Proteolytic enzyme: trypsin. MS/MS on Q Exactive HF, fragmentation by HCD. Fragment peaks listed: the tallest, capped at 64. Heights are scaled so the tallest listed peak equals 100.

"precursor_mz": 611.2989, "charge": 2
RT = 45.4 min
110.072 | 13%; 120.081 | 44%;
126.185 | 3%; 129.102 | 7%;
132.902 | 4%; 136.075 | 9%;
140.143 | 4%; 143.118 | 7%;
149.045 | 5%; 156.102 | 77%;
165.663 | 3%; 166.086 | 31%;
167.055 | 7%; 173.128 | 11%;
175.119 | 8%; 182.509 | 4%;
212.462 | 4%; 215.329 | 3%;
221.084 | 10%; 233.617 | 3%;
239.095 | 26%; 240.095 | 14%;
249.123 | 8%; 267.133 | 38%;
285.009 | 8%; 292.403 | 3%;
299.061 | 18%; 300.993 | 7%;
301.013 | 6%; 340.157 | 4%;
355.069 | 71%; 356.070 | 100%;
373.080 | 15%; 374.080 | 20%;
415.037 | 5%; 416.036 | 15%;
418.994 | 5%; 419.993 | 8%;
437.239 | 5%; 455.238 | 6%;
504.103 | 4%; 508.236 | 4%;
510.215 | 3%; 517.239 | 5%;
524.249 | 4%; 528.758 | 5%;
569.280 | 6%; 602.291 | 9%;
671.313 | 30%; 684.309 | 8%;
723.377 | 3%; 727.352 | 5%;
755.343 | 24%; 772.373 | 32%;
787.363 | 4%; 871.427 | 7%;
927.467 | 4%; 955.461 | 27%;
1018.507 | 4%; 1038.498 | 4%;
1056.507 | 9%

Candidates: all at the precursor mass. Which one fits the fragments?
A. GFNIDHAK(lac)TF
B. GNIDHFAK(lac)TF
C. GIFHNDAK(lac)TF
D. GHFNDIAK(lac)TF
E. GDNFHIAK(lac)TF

Option C: GIFHNDAK(lac)TF. Matching b and y ions: 7 for A, 7 for B, 9 for C, 7 for D and 7 for E.

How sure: 0.90
Fragment assignments: immonium H = 110.07, immonium F = 120.08, a2 = 143.12, y1 = 166.09, y2-18 = 249.12, y2 = 267.13, b4 = 455.24, y8-18^2 = 517.24, b9^2 = 528.76, b5 = 569.28, p-18^2 = 602.29, b6 = 684.31, a7 = 727.35, b7 = 755.34, a8 = 927.47, b8 = 955.46, b9-18 = 1038.50, b9 = 1056.51